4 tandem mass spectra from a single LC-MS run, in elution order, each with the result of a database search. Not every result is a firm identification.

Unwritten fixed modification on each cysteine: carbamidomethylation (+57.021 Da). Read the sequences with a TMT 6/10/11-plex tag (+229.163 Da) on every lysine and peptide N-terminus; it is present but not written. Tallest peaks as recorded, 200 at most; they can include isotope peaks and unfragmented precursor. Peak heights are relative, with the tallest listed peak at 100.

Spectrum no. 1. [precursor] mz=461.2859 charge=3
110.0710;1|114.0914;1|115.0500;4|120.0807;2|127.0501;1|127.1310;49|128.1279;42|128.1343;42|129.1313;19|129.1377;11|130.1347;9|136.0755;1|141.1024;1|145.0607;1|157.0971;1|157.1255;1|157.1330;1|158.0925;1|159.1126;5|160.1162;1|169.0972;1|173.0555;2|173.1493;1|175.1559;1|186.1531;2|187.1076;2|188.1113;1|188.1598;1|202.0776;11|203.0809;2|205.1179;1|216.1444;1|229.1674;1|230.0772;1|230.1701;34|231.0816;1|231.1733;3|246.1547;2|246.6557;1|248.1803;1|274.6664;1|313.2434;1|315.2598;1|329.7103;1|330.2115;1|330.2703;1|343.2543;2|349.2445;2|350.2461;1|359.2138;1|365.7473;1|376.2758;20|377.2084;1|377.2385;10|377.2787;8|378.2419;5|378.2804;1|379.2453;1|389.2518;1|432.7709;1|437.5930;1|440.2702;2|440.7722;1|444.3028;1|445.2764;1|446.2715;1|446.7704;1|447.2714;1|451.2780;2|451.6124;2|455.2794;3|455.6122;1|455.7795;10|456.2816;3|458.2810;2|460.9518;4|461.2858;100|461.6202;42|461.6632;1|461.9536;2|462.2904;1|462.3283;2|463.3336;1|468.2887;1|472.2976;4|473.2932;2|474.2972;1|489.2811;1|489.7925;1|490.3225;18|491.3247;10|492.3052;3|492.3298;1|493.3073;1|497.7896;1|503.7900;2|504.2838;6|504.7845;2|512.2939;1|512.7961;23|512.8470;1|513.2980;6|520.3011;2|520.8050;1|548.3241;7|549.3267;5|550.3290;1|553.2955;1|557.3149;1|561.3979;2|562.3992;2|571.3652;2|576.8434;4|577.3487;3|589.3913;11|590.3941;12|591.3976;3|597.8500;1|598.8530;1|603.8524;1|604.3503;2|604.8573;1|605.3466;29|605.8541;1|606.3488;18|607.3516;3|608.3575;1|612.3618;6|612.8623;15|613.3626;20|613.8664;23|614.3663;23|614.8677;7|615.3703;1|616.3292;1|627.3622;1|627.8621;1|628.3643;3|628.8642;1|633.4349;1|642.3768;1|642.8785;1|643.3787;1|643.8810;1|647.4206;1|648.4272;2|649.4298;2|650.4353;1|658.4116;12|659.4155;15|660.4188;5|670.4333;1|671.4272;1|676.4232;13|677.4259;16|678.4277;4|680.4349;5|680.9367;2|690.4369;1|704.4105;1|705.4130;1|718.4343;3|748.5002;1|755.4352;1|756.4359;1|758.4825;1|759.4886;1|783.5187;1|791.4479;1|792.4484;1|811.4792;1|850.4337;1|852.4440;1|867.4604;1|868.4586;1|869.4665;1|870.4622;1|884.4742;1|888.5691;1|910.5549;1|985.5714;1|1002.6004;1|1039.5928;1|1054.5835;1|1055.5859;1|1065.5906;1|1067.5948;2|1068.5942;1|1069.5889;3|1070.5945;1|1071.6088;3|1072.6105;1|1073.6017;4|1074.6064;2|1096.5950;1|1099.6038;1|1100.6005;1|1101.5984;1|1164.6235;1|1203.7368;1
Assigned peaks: 376.28 -> y1 +K | 246.15 -> y2++ +D | 548.32 -> y3 +G | 274.67 -> y3++ | 605.35 -> y4 +G | 704.41 -> y5 +V | 791.45 -> y6 +S | 377.24 -> b1 +F | 490.32 -> b2 +L | 589.39 -> b3 +V | 676.42 -> b4 +S | 473.29 -> y2-H2O | 658.41 -> b4-H2O | 349.24 -> a1 | 561.40 -> a3 | 648.43 -> a4 | 230.08 -> int(GGD) | 120.08 -> imm(F) | 230.17 -> intact tag | 127.13 -> reporter | 128.13 -> reporter | 128.13 -> reporter | 129.13 -> reporter | 129.14 -> reporter | 130.13 -> reporter | 231.17 -> intact tag isotope | 246.66 -> y2++ isotope | 350.25 -> a1 isotope | 377.28 -> y1 isotope | 378.24 -> b1 isotope | 378.28 -> y1 2nd isotope | 379.25 -> b1 2nd isotope | 474.30 -> y2-H2O isotope | 491.32 -> b2 isotope | 492.33 -> b2 2nd isotope | 549.33 -> y3 isotope | 550.33 -> y3 2nd isotope | 562.40 -> a3 isotope | 590.39 -> b3 isotope | 591.40 -> b3 2nd isotope | 606.35 -> y4 isotope | 607.35 -> y4 2nd isotope | 608.36 -> y4 3rd isotope | 649.43 -> a4 isotope | 650.44 -> a4 2nd isotope | 659.42 -> b4-H2O isotope | 660.42 -> b4-H2O 2nd isotope | 677.43 -> b4 isotope | 678.43 -> b4 2nd isotope | 705.41 -> y5 isotope | 792.45 -> y6 isotope
Best hit: FLVSVGGDK isolated at M+2, good, 90%

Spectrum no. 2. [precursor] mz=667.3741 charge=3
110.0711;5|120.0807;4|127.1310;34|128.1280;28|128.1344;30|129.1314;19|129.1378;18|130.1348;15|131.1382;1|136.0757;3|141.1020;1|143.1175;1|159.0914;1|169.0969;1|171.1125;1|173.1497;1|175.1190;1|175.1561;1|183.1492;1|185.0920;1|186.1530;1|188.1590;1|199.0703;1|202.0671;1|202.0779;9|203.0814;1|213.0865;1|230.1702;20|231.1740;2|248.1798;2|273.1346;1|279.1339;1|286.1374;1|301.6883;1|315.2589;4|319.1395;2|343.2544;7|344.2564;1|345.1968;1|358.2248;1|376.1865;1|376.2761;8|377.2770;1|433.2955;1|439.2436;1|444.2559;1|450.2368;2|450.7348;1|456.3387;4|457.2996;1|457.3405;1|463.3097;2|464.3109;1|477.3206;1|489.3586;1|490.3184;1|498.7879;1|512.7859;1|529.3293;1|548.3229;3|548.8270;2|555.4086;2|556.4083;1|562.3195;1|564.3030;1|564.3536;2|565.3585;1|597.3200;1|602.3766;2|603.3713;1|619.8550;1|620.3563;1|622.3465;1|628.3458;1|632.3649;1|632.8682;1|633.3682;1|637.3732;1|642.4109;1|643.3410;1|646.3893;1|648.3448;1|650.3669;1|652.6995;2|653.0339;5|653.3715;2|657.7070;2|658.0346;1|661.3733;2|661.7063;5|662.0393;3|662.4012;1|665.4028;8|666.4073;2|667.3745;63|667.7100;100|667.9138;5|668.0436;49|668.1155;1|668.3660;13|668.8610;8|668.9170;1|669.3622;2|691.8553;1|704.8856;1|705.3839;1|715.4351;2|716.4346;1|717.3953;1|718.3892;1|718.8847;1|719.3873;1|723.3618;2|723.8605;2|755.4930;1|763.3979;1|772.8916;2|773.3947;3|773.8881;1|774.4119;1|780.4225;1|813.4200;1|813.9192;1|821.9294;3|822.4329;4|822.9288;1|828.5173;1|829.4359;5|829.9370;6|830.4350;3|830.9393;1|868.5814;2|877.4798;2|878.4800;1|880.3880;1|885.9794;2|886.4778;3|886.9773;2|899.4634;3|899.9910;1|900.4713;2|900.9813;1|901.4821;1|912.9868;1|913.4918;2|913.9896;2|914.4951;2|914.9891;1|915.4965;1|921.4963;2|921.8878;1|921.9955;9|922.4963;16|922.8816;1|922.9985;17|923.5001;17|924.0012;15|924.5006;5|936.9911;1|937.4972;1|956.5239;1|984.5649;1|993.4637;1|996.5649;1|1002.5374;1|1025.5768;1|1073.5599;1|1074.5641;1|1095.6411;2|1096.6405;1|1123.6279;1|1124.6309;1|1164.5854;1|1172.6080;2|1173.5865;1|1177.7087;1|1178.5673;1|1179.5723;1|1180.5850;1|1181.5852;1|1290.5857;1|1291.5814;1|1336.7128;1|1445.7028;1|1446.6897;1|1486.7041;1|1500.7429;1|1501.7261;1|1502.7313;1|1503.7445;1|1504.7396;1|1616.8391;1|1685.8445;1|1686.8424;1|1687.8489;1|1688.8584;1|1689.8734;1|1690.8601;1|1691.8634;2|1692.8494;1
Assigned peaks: nothing assigned
Best hit: unidentified

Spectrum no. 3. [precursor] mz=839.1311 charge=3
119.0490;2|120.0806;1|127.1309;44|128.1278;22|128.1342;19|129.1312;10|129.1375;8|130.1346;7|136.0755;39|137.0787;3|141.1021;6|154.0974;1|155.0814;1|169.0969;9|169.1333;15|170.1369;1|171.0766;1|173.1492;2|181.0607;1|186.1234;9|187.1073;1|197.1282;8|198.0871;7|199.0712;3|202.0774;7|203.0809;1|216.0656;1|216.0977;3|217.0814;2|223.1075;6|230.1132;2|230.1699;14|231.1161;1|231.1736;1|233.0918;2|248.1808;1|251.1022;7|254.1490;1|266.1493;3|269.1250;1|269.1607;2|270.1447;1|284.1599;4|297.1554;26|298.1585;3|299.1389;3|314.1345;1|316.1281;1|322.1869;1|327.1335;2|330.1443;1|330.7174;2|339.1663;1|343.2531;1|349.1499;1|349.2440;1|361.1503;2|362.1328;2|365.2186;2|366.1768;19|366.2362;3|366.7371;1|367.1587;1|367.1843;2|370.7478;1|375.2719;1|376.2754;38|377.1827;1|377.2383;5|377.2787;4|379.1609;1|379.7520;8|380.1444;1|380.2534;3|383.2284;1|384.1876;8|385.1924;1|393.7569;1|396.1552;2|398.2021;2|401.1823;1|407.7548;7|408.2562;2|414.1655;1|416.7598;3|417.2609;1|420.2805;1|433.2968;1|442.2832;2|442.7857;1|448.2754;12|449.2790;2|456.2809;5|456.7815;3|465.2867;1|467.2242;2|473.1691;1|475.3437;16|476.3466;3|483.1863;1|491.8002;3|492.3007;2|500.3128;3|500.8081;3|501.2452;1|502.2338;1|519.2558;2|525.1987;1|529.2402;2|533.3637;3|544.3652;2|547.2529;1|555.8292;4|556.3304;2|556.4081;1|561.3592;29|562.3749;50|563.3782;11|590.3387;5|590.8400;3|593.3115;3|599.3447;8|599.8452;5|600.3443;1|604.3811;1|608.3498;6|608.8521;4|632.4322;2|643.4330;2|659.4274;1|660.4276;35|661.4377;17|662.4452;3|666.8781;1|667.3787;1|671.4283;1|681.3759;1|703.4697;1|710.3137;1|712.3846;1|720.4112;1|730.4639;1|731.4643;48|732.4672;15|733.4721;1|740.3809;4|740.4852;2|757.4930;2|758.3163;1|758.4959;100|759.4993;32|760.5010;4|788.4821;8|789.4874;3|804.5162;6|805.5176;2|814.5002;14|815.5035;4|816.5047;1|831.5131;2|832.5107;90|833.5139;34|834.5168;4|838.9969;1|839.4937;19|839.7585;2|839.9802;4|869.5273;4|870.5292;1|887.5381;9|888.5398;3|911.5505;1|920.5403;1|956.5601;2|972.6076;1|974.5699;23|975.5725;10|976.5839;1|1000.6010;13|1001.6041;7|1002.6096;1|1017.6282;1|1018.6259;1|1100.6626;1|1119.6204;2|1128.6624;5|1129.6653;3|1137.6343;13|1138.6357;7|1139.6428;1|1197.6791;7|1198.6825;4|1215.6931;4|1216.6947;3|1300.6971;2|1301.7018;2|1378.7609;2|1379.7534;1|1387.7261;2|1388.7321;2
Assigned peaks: 376.28 -> y1 +K | 475.34 -> y2 +V | 562.37 -> y3 +S | 758.50 -> y5 +PV | 379.75 -> y5++ | 887.54 -> y6 +E | 974.57 -> y7 +S | 1137.63 -> y8 +Y | 1300.70 -> y9 +Y | 1387.73 -> y10 +S | 377.24 -> b1 +F | 448.28 -> b2 +A | 561.36 -> b3 +I | 660.43 -> b4 +V | 731.46 -> b5 +A | 832.51 -> b6 +T | 1000.60 -> b8 +PA | 1128.66 -> b9 +Q | 1215.69 -> b10 +S | 1378.76 -> b11 +Y | 544.37 -> y3-H2O | 643.43 -> y4-H2O | 740.49 -> y5-H2O | 370.75 -> y5-H2O++ | 869.53 -> y6-H2O | 956.56 -> y7-H2O | 1119.62 -> y8-H2O | 814.50 -> b6-H2O | 911.55 -> b7-H2O | 1197.68 -> b10-H2O | 349.24 -> a1 | 420.28 -> a2 | 533.36 -> a3 | 632.43 -> a4 | 703.47 -> a5 | 804.52 -> a6 | 972.61 -> a8 | 1100.66 -> a9 | 141.10 -> int(PA-CO) | 169.10 -> int(PA) | 169.13 -> int(PV-CO) | 187.11 -> int(VS) | 197.13 -> int(PV) | 198.09 -> int(QS-H2O) | 199.07 -> int(SE-H2O) | 216.10 -> int(QS) | 217.08 -> int(SE) | 223.11 -> int(SY-CO) | 233.09 -> int(SY-H2O) | 251.10 -> int(SY) | 266.15 -> int(PVS-H2O) | 270.14 -> int(ATP) | 284.16 -> int(PVS) | 297.16 -> int(PAQ) | 299.14 -> int(YY-CO) | 314.13 -> int(SEP) | 327.13 -> int(YY) | 361.15 -> int(QSY-H2O) | 362.13 -> int(YSE-H2O) | 379.16 -> int(QSY) | 380.14 -> int(YSE) | 383.23 -> int(PVSV) | 384.19 -> int(PAQS) | 396.16 -> int(SYY-H2O) | 398.20 -> int(TPAQ) | 414.17 -> int(SYY) | 547.25 -> int(PAQSY) | 710.31 -> int(PAQSYY) | 120.08 -> imm(F) | 136.08 -> imm(Y) | 230.17 -> intact tag | 127.13 -> reporter | 128.13 -> reporter | 128.13 -> reporter | 129.13 -> reporter | 129.14 -> reporter | 130.13 -> reporter | 137.08 -> imm(Y) isotope | 170.14 -> int(PV-CO) isotope | 231.17 -> intact tag isotope | 298.16 -> int(PAQ) isotope | 377.28 -> y1 isotope | 380.25 -> y5++ isotope | 385.19 -> int(PAQS) isotope | 449.28 -> b2 isotope | 476.35 -> y2 isotope | 563.38 -> y3 isotope | 732.47 -> b5 isotope | 733.47 -> b5 2nd isotope | 759.50 -> y5 isotope | 760.50 -> y5 2nd isotope | 805.52 -> a6 isotope | 815.50 -> b6-H2O isotope | 816.50 -> b6-H2O 2nd isotope | 833.51 -> b6 isotope | 834.52 -> b6 2nd isotope | 870.53 -> y6-H2O isotope | 888.54 -> y6 isotope | 975.57 -> y7 isotope | 976.58 -> y7 2nd isotope | 1001.60 -> b8 isotope | 1002.61 -> b8 2nd isotope | 1129.67 -> b9 isotope | 1138.64 -> y8 isotope | 1139.64 -> y8 2nd isotope | 1198.68 -> b10-H2O isotope | 1216.69 -> b10 isotope | 1301.70 -> y9 isotope | 1379.75 -> b11 isotope | 1388.73 -> y10 isotope
Best hit: FAIVATPAQSYYSEPVSVK, firm, 99%

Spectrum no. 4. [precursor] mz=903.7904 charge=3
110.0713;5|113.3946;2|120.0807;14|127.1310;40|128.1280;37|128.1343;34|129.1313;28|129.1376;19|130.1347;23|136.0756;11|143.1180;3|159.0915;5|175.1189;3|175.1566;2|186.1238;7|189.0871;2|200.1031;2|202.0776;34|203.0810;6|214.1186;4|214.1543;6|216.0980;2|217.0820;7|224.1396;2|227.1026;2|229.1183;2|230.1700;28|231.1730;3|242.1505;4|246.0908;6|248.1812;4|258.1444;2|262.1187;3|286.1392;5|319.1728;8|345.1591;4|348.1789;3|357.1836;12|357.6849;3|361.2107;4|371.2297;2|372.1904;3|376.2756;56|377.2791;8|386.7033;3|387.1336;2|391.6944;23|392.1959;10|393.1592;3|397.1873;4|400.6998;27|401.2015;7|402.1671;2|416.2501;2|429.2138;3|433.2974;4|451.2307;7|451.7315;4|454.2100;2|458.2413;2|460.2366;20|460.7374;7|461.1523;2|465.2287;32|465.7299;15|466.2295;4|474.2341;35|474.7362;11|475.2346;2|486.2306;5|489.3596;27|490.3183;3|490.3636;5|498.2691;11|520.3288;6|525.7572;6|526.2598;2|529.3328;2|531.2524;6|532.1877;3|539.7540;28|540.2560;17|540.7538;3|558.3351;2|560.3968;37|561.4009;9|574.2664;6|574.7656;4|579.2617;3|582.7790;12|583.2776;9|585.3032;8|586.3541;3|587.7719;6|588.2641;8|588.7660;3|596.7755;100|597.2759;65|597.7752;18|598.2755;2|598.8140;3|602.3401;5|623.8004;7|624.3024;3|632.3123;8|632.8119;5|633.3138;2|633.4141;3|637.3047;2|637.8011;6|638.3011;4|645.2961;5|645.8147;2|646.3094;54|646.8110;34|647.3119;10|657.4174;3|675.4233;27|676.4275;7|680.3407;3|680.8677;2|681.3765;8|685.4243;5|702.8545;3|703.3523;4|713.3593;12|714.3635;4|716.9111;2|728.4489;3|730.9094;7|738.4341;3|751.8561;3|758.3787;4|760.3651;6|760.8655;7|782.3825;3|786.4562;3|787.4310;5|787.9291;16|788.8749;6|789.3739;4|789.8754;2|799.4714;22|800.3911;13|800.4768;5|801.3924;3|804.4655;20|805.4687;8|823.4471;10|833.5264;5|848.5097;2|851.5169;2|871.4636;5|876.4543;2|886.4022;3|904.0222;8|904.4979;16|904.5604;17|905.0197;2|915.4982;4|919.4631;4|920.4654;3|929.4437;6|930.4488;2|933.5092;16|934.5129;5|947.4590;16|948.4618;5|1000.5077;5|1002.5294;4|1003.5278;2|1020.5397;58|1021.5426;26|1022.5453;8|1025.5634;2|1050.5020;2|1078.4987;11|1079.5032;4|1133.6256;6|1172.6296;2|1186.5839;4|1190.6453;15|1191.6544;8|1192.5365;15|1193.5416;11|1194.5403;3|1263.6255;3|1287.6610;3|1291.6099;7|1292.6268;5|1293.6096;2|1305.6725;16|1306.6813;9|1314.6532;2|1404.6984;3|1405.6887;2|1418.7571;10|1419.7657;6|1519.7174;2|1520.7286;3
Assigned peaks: 376.28 -> y1 +K | 489.36 -> y2 +L | 560.40 -> y3 +A | 675.42 -> y4 +D | 804.47 -> y5 +E | 933.51 -> y6 +E | 1020.54 -> y7 +S | 1133.63 -> y8 +I | 1190.65 -> y9 +G | 1305.67 -> y10 +D | 1418.76 -> y11 +L | 596.78 -> b8++ | 1291.61 -> b9 +V | 646.31 -> b9++ | 1404.70 -> b10 +L | 702.85 -> b10++ | 1519.72 -> b11 +D | 760.37 -> b11++ | 788.87 -> b12++ +G | 657.42 -> y4-H2O | 786.46 -> y5-H2O | 915.50 -> y6-H2O | 1002.53 -> y7-H2O | 1172.63 -> y9-H2O | 1287.66 -> y10-H2O | 587.77 -> b8-H2O++ | 588.26 -> b8-NH3++ | 637.30 -> b9-H2O++ | 637.80 -> b9-NH3++ | 751.86 -> b11-NH3++ | 1263.63 -> a9 | 189.09 -> int(SQ[+0.9840]-CO) | 217.08 -> int(SQ[+0.9840]) | 229.12 -> int(IN[+0.9840]) | 258.14 -> int(GIS) | 286.14 -> int(LDG) | 461.15 -> int(SEED) | 110.07 -> imm(H) | 120.08 -> imm(F) | 230.17 -> intact tag | 127.13 -> reporter | 128.13 -> reporter | 128.13 -> reporter | 129.13 -> reporter | 129.14 -> reporter | 130.13 -> reporter | 231.17 -> intact tag isotope | 377.28 -> y1 isotope | 490.36 -> y2 isotope | 561.40 -> y3 isotope | 588.77 -> b8-NH3++ isotope | 597.28 -> b8++ isotope | 597.78 -> b8++ 2nd isotope | 598.28 -> b8++ 3rd isotope | 638.30 -> b9-NH3++ isotope | 646.81 -> b9++ isotope | 647.31 -> b9++ 2nd isotope | 676.43 -> y4 isotope | 703.35 -> b10++ isotope | 760.87 -> b11++ isotope | 789.37 -> b12++ isotope | 789.88 -> b12++ 2nd isotope | 805.47 -> y5 isotope | 934.51 -> y6 isotope | 1003.53 -> y7-H2O isotope | 1021.54 -> y7 isotope | 1022.55 -> y7 2nd isotope | 1191.65 -> y9 isotope | 1306.68 -> y10 isotope | 1419.77 -> y11 isotope | 1520.73 -> b11 isotope
Best hit: M[+15.9949]HSQ[+0.9840]SFIN[+0.9840]VLDGISEEDALK, good, 90%

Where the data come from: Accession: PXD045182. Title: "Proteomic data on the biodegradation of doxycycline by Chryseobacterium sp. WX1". Species of origin: Chryseobacterium sp. P567. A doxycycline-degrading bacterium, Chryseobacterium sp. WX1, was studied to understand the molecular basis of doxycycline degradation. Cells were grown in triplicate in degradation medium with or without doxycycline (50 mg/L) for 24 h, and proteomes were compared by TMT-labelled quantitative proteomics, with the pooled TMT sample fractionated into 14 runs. Sample details: strain: WX1; material: cells; time: 24 h; medium: doxycycline degradation medium. Protease used: trypsin. Mass spectrometer: Orbitrap Exploris 480. Fragmentation method: HCD.